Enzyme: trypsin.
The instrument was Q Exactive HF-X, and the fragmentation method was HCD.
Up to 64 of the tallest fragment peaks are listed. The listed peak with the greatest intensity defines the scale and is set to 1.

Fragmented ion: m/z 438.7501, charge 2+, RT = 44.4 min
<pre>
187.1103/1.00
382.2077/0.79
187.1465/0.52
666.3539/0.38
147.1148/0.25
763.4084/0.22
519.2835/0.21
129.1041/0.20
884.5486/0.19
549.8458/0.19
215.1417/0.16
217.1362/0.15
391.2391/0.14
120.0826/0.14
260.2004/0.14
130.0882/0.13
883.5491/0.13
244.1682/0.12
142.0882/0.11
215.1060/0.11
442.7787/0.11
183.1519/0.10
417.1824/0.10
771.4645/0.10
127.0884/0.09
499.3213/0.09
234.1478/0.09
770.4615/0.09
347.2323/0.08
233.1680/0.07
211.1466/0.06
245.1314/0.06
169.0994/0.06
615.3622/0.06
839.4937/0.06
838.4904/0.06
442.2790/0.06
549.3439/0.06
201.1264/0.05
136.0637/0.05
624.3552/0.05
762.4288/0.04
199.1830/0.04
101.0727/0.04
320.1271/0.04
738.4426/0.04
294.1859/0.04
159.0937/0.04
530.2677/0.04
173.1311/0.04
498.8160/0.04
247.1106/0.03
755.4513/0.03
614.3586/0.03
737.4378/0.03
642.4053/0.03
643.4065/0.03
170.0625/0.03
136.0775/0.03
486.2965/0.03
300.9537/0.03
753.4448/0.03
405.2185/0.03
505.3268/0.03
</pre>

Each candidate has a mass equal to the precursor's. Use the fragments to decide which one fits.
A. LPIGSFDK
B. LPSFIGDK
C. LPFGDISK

Answer: C

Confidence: high
Fragment assignments: 147.1148 y1, 234.1478 y2, 347.2323 y3, 519.2835 y5, 666.3539 y6, 763.4084 y7, 382.2077 y7++, 211.1466 b2, 530.2677 b5, 129.1041 y1-H2O, 130.0882 y1-NH3, 183.1519 a2, 320.1271 int(FGD), 417.1824 int(PFGD), 120.0826 immonium F
Likely co-fragmented peptide: DVTLLQRPELK (3+, m/z 437.93): 215.1060 b2, 260.2004 y2, 486.2965 y4, 642.4053 y5, 770.4615 y6, 883.5491 y7